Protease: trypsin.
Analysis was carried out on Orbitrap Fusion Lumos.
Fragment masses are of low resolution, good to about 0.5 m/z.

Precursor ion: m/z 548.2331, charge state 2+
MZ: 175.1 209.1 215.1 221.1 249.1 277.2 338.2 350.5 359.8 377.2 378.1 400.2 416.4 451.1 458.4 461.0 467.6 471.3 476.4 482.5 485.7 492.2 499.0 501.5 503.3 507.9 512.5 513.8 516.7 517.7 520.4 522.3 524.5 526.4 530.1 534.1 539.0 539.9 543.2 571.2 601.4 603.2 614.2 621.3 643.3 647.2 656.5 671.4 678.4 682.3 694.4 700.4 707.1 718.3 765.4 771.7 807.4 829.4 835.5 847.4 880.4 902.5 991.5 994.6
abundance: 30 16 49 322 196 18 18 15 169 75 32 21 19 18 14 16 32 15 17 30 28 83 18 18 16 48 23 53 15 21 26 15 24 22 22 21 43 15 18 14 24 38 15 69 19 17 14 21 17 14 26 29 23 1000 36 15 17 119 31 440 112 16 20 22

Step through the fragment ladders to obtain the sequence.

The precursor ion at m/z 548.2331 carries charge 2+, so its neutral mass is 1094.452 Da.

Starting from water plus a proton (19.018), the y series reads from the C-terminus:
y1 175.1: +156.1 = R
y3 377.2: +202.1 = maybe A + M, or D + S, or T + T; order not shown
y4 492.2: +115.0 = D
y5 621.3: +129.1 = E
y6 718.3: +97.0 = P
y7 847.4: +129.1 = E
y8 994.6: +147.2 = F
Beyond the last y ion, up to the whole peptide (MH+): 100.9 = T

The b series is read from the N-terminus and starts from a proton (1.007):
b2 249.1: +248.1 = maybe F + T, or M(+15.99) + T; order not shown
b3 378.1: +129.0 = E

Sequence with mass gaps: TFEPED{202.1}R.

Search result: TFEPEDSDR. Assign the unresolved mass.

SD accounts for the 202.1 gap (calc. 202.059).
The whole peptide comes to 1094.452 Da, against 1094.452 measured.

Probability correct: 99%
Annotation:
175.1 y1
221.1 a2
249.1 b2
359.8 y6^2+
377.2 y3
378.1 b3
492.2 y4
603.2 y5-H2O
621.3 y5
700.4 y6-H2O
718.3 y6
829.4 y7-H2O
847.4 y7
994.6 y8